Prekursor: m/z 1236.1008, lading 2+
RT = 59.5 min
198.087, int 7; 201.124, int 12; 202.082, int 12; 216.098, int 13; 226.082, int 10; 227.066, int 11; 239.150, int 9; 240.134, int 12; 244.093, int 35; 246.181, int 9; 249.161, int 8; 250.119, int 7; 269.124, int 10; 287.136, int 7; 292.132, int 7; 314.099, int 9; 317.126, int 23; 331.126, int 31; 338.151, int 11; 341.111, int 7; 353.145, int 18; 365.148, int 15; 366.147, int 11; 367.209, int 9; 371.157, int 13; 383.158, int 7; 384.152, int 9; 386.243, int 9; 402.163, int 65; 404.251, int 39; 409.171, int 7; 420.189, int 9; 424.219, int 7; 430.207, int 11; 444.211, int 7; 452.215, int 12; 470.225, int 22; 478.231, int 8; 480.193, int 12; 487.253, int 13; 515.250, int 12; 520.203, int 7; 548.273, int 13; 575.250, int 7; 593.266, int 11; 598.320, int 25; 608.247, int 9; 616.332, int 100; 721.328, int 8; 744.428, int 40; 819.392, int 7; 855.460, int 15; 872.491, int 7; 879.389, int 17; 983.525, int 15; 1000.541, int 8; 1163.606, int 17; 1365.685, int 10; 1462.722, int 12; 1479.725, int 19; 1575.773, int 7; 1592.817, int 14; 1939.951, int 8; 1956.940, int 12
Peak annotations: 246.18 is y2, 404.25 is y4, 616.33 is y6, 744.43 is y7, 872.49 is y8, 1000.54 is y9, 1163.61 is y10, 1365.69 is y11, 1479.73 is y12, 1592.82 is y13, 1956.94 is y16, 287.14 is b3, 402.16 is b4, 515.25 is b5, 879.39 is b8, 386.24 is y4-H2O, 598.32 is y6-H2O, 855.46 is y8-NH3, 983.53 is y9-NH3, 1575.77 is y13-NH3, 1939.95 is y16-NH3, 269.12 is b3-H2O, 384.15 is b4-H2O, 487.25 is a5, 198.09 is internal SQ-H2O, 201.12 is internal IS, 202.08 is internal SN, 216.10 is internal SQ, 244.09 is internal QD, 292.13 is internal YQ, 317.13 is internal NW(ox), 331.13 is internal SQD, 338.15 is internal W(ox)Y-CO, 365.15 is internal SNY, 366.15 is internal W(ox)Y, 371.16 is internal PDGT, 420.19 is internal YQQ, 430.21 is internal LNW(ox), 444.21 is internal SQDI, 470.23 is internal PDGTV, 478.23 is internal ISNY, 480.19 is internal NW(ox)Y, 608.25 is internal NW(ox)YQ
Likeliest peptide: ASQDISNYLNW(ox)YQQKPDGTVK
Probability correct: 90%
Other possibilities: none found
Monoisotopic mass: 2470.1765 Da | Mass error: +4.3 ppm | Backbone bonds with an ion: 13 of 20 | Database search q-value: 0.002 | Measured neutral mass: 2470.187 Da | Order not fixed by the main ion series: A1-Q3, S6-Y8, P16-D17, G18-T19, V20-K21

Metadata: The digest was prepared with trypsin. Mass spectrometer: Q Exactive. Fragmentation method: HCD.